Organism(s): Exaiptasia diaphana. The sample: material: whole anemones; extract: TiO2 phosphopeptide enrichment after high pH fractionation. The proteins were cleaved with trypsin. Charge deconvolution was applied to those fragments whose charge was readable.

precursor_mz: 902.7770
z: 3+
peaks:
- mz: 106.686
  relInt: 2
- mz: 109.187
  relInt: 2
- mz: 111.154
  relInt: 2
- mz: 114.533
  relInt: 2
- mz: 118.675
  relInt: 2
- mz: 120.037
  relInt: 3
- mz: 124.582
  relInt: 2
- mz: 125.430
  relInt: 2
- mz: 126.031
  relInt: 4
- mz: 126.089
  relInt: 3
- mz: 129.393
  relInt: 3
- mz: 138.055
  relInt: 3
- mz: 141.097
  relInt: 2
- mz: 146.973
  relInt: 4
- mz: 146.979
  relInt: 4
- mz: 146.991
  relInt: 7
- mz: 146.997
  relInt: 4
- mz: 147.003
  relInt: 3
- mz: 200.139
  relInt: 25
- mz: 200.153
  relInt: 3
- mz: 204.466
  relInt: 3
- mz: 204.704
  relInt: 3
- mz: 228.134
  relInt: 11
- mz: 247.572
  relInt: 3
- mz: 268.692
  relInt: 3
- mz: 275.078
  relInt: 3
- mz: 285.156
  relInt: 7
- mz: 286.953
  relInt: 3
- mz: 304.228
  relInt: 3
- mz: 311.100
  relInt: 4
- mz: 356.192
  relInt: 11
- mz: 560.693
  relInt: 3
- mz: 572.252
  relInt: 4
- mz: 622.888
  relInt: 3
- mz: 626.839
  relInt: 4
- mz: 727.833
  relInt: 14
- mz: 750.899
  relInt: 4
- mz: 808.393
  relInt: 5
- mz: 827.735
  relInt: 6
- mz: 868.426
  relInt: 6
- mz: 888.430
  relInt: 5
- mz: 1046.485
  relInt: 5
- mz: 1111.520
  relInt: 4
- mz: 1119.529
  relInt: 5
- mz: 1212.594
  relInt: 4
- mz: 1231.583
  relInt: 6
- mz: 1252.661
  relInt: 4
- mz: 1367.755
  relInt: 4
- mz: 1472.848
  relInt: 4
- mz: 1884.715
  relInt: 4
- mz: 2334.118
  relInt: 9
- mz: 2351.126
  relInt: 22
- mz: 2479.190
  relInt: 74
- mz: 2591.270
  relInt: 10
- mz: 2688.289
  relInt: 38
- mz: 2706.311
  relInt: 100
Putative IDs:
- NLGALQFTNDDKVPNGPTLQIGNNK plus a calcium ion in place of two protons (+37.947 Da), site not determined, 40%
Precursor neutral mass: 2705.309 Da
What each peak is:
y12 1252.661
y12²⁺ 626.839
y20²⁺ 1119.529
y21 2351.126
y23 2479.190
b2 228.134
b3 285.156
b4 356.192
b13²⁺ 727.833
y19-H2O²⁺ 1046.485
y21-NH3 2334.118
y23-NH3²⁺ 1231.583
a2 200.139
p 2706.311